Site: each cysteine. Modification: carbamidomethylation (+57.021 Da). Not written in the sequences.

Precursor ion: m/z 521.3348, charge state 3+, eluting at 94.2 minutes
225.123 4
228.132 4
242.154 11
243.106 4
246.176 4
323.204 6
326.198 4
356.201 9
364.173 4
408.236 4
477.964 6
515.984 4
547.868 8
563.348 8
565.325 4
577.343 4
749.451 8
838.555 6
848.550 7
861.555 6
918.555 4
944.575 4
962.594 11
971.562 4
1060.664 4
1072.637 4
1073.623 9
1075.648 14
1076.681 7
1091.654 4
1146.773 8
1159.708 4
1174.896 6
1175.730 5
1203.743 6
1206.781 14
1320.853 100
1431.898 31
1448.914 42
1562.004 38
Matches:
#1 IQNLVRPPLATIVK: highly likely
Modified residues: none; Explained intensity: 62%; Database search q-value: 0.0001; Neutral mass: 1560.983 Da; Order not fixed by the main ion series: L4-R6, L9-T11, I12-K14
Fragment matches: 225.123 b2-NH3, 242.154 b2, 356.201 b3, 838.555 y8, 918.555 b8, 1076.681 y10-NH3, 1203.743 b11, 1206.781 y11, 1320.853 y12, 1431.898 y13-NH3, 1448.914 y13, 1562.004 precursor

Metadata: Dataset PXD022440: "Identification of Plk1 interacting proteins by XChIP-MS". Sample source (organism): Xenopus laevis. Formaldehyde cross-linked nuclei, sonication, immunoprecipitation with anti-Plk1 or pre-immune serum on protein A Sepharose, short SDS-PAGE, in-gel trypsin digestion; nanoRSLC C18 75 cm, 180 min gradient, TripleTOF 4600, DDA top 20 CID. The sample: material: chromatin immunoprecipitate from sperm nuclei replicated in egg extract; extract: formaldehyde cross-linked chromatin immunoprecipitation, in-gel tryptic digest. The protease here was trypsin. Which instrument? TripleTOF 4600.